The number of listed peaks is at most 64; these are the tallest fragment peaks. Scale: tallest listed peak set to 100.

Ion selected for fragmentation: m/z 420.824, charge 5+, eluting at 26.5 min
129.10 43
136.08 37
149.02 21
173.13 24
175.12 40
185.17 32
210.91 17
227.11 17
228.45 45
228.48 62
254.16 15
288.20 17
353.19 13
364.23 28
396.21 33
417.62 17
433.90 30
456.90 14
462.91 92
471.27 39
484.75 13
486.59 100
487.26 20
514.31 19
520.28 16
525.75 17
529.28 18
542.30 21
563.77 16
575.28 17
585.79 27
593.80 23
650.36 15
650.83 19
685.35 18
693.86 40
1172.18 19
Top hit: SRLNATASLEQERSERPR, probability 0.99
Explained intensity: 51% | Cleavages seen: 9 of 17 | From protein: Wolframin (WFS1, O76024) | Position in protein: 25-42 | Order not fixed by the main ion series: S1-N4, Q11-E12, R13-P17
Peak labels: 175.12: y1, 227.11: b2-NH3, 353.19: y8+++, 396.21: y9+++, 433.90: y10+++, 462.91: y11+++, 471.27: b4, 486.59: y12+++, 514.31: a5, 520.28: y13+++, 529.28: y8++, 542.30: b5, 593.80: y9++, 650.83: b12++, 685.35: y11-NH3++, 693.86: y11++

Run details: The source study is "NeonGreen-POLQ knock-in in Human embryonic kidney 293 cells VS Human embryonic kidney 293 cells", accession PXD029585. Species of origin: Homo sapiens. Experimental condition: strain: HEK-293T; material: nuclear extract; extract: mNeonGreen-Trap immunoprecipitation. Protein digestion was performed with trypsin. Recorded with HCD fragmentation (instrument: Orbitrap Exploris 480).